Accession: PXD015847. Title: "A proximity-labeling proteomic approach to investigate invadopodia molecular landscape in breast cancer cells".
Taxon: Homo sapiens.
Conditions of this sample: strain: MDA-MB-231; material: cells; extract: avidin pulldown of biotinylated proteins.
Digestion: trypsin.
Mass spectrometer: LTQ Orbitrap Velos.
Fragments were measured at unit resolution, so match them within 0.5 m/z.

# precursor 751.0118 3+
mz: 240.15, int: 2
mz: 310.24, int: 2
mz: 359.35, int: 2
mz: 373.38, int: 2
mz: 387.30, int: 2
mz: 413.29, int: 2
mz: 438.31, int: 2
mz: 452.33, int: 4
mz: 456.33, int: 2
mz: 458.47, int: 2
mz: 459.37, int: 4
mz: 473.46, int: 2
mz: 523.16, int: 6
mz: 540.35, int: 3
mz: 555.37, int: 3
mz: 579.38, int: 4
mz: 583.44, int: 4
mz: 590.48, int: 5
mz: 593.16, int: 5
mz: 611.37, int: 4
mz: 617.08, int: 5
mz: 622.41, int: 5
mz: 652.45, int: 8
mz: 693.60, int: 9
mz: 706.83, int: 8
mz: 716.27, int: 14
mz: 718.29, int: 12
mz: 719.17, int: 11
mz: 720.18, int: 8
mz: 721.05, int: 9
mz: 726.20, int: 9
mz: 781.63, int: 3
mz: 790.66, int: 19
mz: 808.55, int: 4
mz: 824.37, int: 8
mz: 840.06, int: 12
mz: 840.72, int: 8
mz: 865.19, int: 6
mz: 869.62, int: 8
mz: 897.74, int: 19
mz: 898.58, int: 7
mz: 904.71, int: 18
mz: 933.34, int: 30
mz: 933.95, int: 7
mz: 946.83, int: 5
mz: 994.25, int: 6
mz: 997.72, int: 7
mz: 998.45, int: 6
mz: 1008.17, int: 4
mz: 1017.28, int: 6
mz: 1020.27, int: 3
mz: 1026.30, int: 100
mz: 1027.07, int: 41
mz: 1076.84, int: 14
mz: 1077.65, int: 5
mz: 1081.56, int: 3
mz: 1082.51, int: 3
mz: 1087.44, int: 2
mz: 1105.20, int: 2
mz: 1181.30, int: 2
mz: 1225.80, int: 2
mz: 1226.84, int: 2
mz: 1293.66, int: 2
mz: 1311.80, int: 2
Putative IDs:
1. VTGEADVEFATHE(cam)DAVAAM(ox)SK 0.45
2. VTGEADVEFATH(cam)EDAVAAM(ox)SK 0.15
3. VTGEADVEFATHED(cam)AVAAM(ox)SK 0.10
These differ only in where the modification sits.
Measured neutral mass: 2250.014 Da
Explained peaks under the best match: 452.33 -> y4; 523.16 -> y5; 622.41 -> y6; 652.45 -> y12++; 693.60 -> y7; 718.29 -> y20+++; 726.20 -> y13++; 790.66 -> y14++; 808.55 -> y8; 840.06 -> y15++; 865.19 -> b16++; 897.74 -> y16++; 933.34 -> y17++; 997.72 -> y18++; 1026.30 -> y19++; 1076.84 -> y20++